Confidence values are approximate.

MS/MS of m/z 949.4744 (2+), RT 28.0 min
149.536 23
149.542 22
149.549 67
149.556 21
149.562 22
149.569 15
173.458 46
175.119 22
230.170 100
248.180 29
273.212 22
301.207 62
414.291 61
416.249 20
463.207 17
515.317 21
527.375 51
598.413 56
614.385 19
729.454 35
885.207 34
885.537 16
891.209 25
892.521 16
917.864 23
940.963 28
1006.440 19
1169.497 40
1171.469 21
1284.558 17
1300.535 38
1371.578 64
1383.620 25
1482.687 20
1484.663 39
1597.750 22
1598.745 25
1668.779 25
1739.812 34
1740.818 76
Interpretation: [TMT6plex]-ALLAMYTNQAEQC[Carbamidomethyl]R
Conf.: firm
Modified residues: a TMT 6/10/11-plex tag on the N-terminus and carbamidomethylation on C13
Chemical formula: C77[13C]4H133N22[15N]O25S2
Calculated monoisotopic mass: 1896.9389 Da
Mass error: -2.4 ppm
Explained intensity: 54%
Cleavages seen: 8 of 13
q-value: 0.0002
Species: Homo sapiens
Residues the ladder does not order: T7-E11, Q12-C13
Matched peaks: {"y1": 175.12, "tag ion": 230.17, "a1": 273.21, "b1": 301.21, "b2": 414.29, "y3": 463.21, "b3": 527.38, "b4": 598.41, "b5": 729.45, "b6": 892.52, "p-NH3(2+)": 940.96, "y8": 1006.44, "y9": 1169.50, "y10": 1300.54, "y11": 1371.58, "y12": 1484.66, "y13": 1597.75, "y13 isotope": 1598.75}

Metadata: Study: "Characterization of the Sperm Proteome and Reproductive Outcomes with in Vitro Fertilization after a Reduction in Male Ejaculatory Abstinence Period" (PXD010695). The material is from Homo sapiens. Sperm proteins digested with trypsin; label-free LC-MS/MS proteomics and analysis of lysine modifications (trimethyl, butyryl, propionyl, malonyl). Conditions of this sample: material: sperm from semen; clinical group: normal. The protease used was trypsin. Acquisition: HCD on Orbitrap Fusion.